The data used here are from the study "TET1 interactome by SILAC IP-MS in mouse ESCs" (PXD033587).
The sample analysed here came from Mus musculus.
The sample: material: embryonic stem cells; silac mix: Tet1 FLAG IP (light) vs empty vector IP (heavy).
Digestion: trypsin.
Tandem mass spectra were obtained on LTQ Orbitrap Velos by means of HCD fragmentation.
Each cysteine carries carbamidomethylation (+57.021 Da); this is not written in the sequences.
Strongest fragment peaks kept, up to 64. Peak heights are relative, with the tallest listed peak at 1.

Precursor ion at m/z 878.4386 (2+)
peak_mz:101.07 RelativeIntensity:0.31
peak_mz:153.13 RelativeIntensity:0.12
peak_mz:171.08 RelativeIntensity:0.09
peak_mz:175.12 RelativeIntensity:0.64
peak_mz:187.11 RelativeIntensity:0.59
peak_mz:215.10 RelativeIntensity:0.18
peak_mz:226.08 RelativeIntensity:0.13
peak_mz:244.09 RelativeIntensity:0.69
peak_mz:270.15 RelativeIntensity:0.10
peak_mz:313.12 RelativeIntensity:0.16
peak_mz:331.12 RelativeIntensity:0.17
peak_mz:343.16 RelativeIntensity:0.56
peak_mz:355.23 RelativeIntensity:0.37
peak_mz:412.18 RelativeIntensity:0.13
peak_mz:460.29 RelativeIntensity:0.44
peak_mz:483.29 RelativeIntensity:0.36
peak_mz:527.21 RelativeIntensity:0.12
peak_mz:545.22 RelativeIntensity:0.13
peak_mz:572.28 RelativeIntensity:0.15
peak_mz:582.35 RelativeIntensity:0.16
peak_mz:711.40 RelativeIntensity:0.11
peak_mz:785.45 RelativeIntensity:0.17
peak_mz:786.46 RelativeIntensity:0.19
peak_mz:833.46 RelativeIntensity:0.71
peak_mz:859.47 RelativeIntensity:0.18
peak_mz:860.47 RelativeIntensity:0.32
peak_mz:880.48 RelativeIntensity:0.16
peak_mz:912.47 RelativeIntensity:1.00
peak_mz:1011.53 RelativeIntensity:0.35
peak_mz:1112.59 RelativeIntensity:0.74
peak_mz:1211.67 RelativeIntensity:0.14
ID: DVQDSVTVSNEVQTTK(+6.02) (0.99)
Modifications: a heavy SILAC label on K16; Chemical formula: C65[13C]6H120N20O31; Calculated mass: 1754.8630 Da; Mass error: -0.2 ppm; From protein: F-actin-capping protein subunit alpha-1 (Capza1, P47753); Location: 211-226; Organism: Mus musculus; Observed mass: 1754.863 Da
Fragment matches: 153.13 = y1; 355.23 = y3; 483.29 = y4; 582.35 = y5; 711.40 = y6; 912.47 = y8; 1011.53 = y9; 1112.59 = y10; 1211.67 = y11; 215.10 = b2; 343.16 = b3; 545.22 = b5; 527.21 = b5-H2O; 187.11 = a2; 244.09 = int QD; 313.12 = int QDS-H2O; 331.12 = int QDS; 101.07 = imm. Q